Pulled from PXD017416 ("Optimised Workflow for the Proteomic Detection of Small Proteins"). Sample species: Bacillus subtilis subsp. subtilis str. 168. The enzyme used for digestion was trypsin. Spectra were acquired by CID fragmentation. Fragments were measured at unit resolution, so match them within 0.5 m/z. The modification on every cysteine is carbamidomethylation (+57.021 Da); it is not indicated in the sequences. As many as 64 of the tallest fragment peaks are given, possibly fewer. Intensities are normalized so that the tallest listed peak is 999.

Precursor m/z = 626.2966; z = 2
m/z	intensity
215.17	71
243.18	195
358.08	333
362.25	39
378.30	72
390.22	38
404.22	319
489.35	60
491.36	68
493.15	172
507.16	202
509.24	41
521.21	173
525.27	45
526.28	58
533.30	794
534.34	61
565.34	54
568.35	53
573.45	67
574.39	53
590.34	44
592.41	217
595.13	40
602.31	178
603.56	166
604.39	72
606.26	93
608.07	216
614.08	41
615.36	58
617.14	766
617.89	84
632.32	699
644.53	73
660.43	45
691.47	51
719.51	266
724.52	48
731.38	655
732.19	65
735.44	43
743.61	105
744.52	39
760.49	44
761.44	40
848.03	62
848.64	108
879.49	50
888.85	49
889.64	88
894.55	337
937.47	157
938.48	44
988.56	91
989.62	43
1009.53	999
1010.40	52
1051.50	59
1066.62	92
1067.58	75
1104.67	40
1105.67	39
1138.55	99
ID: IEDYVVENDR
Probability: 0.99
Mods: none; Calculated monoisotopic mass: 1250.5779 Da; Share of listed intensity explained: 65%; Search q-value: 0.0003; Source protein: 2,3,4,5-tetrahydropyridine-2,6-dicarboxylate N-acetyltransferase (dapH, O34981); Protein positions: 68-77; Taxon: Bacillus subtilis; Observed mass: 1250.579 Da; Stretches of unproven order: N8-R10
Assigned peaks:
215.17: a2
243.18: b2
358.08: b3
404.22: y3
521.21: b4
533.30: y4
534.34: y4 iso1
602.31: b5-18
615.36: y5-17
617.14: prec-18^2+
632.32: y5
691.47: a6
719.51: b6
731.38: y6
732.19: y6 iso1
848.64: b7
894.55: y7
1009.53: y8
1010.40: y8 iso1
1138.55: y9